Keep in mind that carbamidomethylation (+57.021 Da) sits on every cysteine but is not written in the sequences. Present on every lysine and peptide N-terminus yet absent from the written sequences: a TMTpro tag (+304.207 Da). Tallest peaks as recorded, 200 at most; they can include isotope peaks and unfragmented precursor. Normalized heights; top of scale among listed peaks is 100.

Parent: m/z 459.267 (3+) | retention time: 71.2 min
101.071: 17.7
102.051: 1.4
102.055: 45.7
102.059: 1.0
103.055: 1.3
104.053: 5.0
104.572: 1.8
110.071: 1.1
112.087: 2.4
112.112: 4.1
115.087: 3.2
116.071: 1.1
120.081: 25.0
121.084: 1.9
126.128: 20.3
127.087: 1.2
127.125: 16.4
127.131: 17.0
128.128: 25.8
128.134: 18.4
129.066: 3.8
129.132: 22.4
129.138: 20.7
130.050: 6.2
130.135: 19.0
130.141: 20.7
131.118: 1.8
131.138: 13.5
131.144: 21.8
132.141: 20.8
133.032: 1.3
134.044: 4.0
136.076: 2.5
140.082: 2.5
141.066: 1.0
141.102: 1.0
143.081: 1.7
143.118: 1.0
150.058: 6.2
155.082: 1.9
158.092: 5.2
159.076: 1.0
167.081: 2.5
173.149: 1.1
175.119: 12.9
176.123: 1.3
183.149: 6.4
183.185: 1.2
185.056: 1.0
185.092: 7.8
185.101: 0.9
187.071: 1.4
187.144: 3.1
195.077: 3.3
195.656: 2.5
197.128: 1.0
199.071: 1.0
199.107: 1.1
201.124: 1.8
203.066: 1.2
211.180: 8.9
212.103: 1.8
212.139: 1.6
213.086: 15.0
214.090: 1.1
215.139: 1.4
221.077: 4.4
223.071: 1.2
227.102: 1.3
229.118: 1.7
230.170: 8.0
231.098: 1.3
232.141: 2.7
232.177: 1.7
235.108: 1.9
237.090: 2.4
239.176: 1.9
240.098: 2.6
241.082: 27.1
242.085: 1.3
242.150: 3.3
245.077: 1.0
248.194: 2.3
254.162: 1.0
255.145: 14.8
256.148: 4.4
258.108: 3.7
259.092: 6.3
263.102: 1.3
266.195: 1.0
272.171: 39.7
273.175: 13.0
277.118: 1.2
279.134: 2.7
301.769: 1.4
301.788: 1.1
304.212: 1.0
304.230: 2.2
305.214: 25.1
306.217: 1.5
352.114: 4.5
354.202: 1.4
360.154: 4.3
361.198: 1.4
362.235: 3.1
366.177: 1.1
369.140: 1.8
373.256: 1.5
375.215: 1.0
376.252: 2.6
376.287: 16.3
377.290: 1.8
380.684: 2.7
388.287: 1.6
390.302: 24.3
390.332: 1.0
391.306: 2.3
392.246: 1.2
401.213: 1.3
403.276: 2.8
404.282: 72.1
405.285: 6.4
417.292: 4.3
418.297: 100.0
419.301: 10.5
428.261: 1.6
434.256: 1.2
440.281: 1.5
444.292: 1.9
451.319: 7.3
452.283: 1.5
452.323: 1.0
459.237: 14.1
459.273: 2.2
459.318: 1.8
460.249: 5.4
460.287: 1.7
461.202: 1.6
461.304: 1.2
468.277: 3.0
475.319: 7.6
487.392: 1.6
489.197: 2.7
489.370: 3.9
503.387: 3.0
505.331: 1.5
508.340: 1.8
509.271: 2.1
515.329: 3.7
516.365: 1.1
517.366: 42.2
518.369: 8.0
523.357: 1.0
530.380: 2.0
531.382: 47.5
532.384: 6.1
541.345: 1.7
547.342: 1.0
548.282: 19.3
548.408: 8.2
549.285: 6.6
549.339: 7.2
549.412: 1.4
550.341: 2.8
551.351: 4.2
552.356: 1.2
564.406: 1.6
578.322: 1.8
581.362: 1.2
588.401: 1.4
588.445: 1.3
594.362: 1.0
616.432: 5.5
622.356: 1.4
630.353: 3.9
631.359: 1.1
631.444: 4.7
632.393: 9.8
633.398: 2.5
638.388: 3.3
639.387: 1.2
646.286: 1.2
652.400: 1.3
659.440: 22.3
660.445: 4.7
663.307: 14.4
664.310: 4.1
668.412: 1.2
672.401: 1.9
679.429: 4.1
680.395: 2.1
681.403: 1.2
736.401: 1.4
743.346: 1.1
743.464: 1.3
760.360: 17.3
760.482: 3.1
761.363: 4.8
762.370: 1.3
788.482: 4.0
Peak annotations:
175.119  y1
272.171  y2
401.213  y3
548.282  y4
663.307  y5
760.360  y6
380.684  y6 2+
404.282  b1
517.366  b2
616.432  b3
158.092  y1-NH3
254.162  y2-H2O
255.145  y2-NH3
646.286  y5-NH3
376.287  a1
489.370  a2
588.445  a3
360.154  internal-PDF
489.197  internal-PDFE
102.055  E immonium
112.087  R-NH3 immonium
120.081  F immonium
305.214  cleaved tag
126.128  tag reporter
127.125  tag reporter
127.131  tag reporter
128.128  tag reporter
128.134  tag reporter
129.132  tag reporter
129.138  tag reporter
130.135  tag reporter
130.141  tag reporter
131.138  tag reporter
131.144  tag reporter
132.141  tag reporter
121.084  F immonium isotope
176.123  y1 isotope
256.148  y2-NH3 isotope
273.175  y2 isotope
306.217  cleaved tag isotope
377.290  a1 isotope
405.285  b1 isotope
518.369  b2 isotope
549.285  y4 isotope
664.310  y5 isotope
761.363  y6 isotope
762.370  y6 2nd isotope
Proposed sequence: VIVPDFEPR
Estimated probability: 99%
Modifications: only the fixed ones | Elemental formula: C58[13C]7H103N13[15N]2O17 | Measured neutral mass: 1374.779 Da

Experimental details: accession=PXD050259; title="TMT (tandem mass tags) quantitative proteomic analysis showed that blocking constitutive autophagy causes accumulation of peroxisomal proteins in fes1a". This one is from Arabidopsis thaliana. Experimental condition: material: seedlings; medium: MS solid medium. Protease for the digest: trypsin. Peptides were fragmented with HCD and the spectra were recorded on Q Exactive HF.